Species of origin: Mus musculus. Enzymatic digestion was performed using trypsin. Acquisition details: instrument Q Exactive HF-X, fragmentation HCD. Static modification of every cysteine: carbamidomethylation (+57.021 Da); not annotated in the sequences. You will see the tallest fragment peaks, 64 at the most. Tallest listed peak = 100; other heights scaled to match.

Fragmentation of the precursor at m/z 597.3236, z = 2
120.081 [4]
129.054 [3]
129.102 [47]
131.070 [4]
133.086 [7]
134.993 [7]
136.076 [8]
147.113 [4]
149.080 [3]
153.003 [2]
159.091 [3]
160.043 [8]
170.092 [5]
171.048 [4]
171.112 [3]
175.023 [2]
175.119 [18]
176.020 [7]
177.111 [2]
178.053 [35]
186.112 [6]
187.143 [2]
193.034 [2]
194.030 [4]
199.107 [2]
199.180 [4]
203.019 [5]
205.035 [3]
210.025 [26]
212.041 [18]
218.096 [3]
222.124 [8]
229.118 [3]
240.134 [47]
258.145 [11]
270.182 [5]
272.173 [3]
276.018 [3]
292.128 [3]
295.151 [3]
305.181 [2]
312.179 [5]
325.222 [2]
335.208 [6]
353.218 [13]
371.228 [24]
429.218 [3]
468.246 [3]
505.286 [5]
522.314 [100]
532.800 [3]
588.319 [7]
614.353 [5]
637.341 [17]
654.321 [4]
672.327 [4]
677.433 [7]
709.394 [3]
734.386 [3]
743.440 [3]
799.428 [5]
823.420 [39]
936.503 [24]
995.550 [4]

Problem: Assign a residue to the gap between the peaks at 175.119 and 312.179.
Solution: The spacing of 137.060 matches histidine (H), whose residue mass is 137.059.

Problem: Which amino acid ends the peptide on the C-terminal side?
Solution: Arginine, i.e. R.

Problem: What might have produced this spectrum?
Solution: EKIWDPIHR, 99%

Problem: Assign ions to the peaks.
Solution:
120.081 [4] n/a
129.054 [3] n/a
129.102 [47] n/a
131.070 [4] n/a
133.086 [7] n/a
134.993 [7] n/a
136.076 [8] n/a
147.113 [4] n/a
149.080 [3] n/a
153.003 [2] n/a
159.091 [3] immonium W
160.043 [8] n/a
170.092 [5] n/a
171.048 [4] n/a
171.112 [3] n/a
175.023 [2] n/a
175.119 [18] y1
176.020 [7] n/a
177.111 [2] n/a
178.053 [35] n/a
186.112 [6] n/a
187.143 [2] n/a
193.034 [2] n/a
194.030 [4] n/a
199.107 [2] n/a
199.180 [4] n/a
203.019 [5] n/a
205.035 [3] n/a
210.025 [26] n/a
212.041 [18] n/a
218.096 [3] n/a
222.124 [8] n/a
229.118 [3] n/a
240.134 [47] b2-H2O
258.145 [11] b2
270.182 [5] n/a
272.173 [3] n/a
276.018 [3] n/a
292.128 [3] n/a
295.151 [3] y2-NH3
305.181 [2] n/a
312.179 [5] y2
325.222 [2] n/a
335.208 [6] n/a
353.218 [13] b3-H2O
371.228 [24] b3
429.218 [3] n/a
468.246 [3] n/a
505.286 [5] y4-NH3
522.314 [100] y4
532.800 [3] y8 2+
588.319 [7] precursor-H2O 2+
614.353 [5] n/a
637.341 [17] y5
654.321 [4] b5-H2O
672.327 [4] n/a
677.433 [7] n/a
709.394 [3] n/a
734.386 [3] n/a
743.440 [3] n/a
799.428 [5] n/a
823.420 [39] y6
936.503 [24] y7
995.550 [4] n/a

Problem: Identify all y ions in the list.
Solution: y1, y2, y4, y5, y6, y7 and y8.

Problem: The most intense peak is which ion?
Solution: For m/z 522.314, the assignment is y4: the last 4 residues (PIHR), charge 1+.